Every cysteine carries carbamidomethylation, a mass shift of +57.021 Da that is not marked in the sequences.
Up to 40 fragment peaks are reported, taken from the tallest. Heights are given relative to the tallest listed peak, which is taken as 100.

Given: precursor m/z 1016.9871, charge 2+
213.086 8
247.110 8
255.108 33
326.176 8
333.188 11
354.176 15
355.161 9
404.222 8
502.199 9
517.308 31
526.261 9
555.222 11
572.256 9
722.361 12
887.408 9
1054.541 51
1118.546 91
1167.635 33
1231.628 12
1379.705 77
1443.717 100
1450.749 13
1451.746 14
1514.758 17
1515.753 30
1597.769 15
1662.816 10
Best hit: NGTVM[Oxidation]APDLPEM[Oxidation]LDLAGTR (confidence 90%)
Modified residues: oxidation on M5 and oxidation on M12
Theoretical neutral mass: 2031.9605 Da
Peak identities: int(PD) (213.09), int(VM[Oxidation]) (247.11), b3-H2O (255.11), y3 (333.19), b4-H2O (354.18), b4-NH3 (355.16), y4 (404.22), b5-NH3 (502.20), y5 (517.31), b6-CH4SO (526.26), b6-H2O (572.26), y13^2 (722.36), y10 (1118.55), y11-CH4SO (1167.64), y11 (1231.63), y13 (1443.72), y14-CH4SO (1450.75), y14-CH4SO M+1 (1451.75), y14 (1514.76), y14 M+1 (1515.75)

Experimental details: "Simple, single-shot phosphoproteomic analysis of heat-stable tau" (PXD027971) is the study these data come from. Species listed for the study: Macaca mulatta and Rattus norvegicus. Sample conditions: material: dorsolateral prefrontal cortex; time: 15.5 years of age; age group: young; extract: heat-stable fraction, total lysate (unenriched). Proteolysis was carried out with trypsin. Note that the instrument was Q Exactive.